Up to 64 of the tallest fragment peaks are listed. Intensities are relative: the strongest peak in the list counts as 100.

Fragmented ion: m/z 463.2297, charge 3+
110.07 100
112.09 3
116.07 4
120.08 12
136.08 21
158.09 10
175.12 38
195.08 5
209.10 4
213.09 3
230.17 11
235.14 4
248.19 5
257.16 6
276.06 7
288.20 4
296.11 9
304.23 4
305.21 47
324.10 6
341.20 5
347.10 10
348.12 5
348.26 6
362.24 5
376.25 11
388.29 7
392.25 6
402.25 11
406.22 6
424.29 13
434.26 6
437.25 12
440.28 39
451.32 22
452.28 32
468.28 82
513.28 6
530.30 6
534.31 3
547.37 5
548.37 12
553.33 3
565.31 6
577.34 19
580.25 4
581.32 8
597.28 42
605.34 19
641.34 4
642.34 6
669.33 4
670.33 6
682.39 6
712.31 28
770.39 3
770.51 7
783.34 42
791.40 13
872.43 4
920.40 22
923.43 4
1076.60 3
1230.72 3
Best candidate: [+304.2071]-YHADC[+57.0215]YVR (0.99)
Calculated monoisotopic mass: 1386.6675 Da
Error: -0.2 ppm
Intensity explained: 67%
Species: Mus musculus
Ion assignments: imm H = 110.07, imm R-NH3 = 112.09, imm Y = 136.08, y1-NH3+ = 158.09, y1+ = 175.12, int. HA = 209.10, y2-NH3+ = 257.16, int. DC[+57.0215] = 276.06, int. C[+57.0215]Y-CO = 296.11, cleaved tag = 305.21, int. C[+57.0215]Y = 324.10, int. ADC[+57.0215] = 347.10, y3+ = 437.25, a1+ = 440.28, b1+ = 468.28, a2+ = 577.34, y4-NH3+ = 580.25, y4+ = 597.28, b2+ = 605.34, y5+ = 712.31, y6+ = 783.34, b4+ = 791.40, y7+ = 920.40

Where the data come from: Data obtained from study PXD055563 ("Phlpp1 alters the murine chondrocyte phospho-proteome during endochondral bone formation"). The sample was sourced from Mus musculus. Sample details: material: chondrocytes; extract: total protein (unenriched); fraction: 10. Peptides were generated by digestion with trypsin. What were the spectra measured on? Orbitrap Fusion Lumos.